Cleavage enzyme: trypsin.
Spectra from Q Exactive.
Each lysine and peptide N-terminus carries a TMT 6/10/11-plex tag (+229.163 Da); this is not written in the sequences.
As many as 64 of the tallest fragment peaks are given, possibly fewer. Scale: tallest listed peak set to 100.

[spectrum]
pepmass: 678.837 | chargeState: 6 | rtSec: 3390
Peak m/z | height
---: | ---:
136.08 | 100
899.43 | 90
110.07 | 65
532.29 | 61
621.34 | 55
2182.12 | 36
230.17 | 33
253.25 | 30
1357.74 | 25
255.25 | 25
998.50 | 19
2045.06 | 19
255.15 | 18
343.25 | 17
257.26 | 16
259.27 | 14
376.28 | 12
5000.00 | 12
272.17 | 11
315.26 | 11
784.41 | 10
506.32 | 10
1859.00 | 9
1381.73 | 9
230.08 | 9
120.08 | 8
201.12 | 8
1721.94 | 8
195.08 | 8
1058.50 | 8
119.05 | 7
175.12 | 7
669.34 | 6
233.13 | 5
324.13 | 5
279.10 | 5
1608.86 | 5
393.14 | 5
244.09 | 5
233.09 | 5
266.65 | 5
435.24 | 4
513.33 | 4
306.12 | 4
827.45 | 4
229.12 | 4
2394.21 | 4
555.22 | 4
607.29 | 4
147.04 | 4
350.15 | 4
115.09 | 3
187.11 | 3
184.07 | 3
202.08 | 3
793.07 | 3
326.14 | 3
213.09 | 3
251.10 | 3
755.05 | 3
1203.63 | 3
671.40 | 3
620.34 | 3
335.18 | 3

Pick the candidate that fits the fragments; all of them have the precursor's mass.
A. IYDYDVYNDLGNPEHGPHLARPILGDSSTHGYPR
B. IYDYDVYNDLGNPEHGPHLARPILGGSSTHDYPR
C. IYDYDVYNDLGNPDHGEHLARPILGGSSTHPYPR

C - IYDYDVYNDLGNPDHGEHLARPILGGSSTHPYPR.

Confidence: 0.99
Explained peaks: 175.12 -> y1; 272.17 -> y2; 435.24 -> y3; 532.29 -> y4; 266.65 -> y4²⁺; 669.34 -> y5; 335.18 -> y5²⁺; 1058.50 -> y10; 1381.73 -> y13; 1608.86 -> y15; 1721.94 -> y16; 1859.00 -> y17; 620.34 -> y17³⁺; 2045.06 -> y19; 2182.12 -> y20; 2394.21 -> y22; 343.25 -> b1; 506.32 -> b2; 621.34 -> b3; 784.41 -> b4; 899.43 -> b5; 998.50 -> b6; 255.15 -> y2-NH3; 315.26 -> a1; 184.07 -> internal GGS-H2O; 201.12 -> internal DL-CO; 202.08 -> internal GGS; 213.09 -> internal PD; 229.12 -> internal DL; 230.08 -> internal ND; 251.10 -> internal YD-CO; 279.10 -> internal YD; 306.12 -> internal HGE-H2O; 324.13 -> internal HGE; 350.15 -> internal PDH; 393.14 -> internal YND; 110.07 -> imm(H); 136.08 -> imm(Y); 230.17 -> intact tag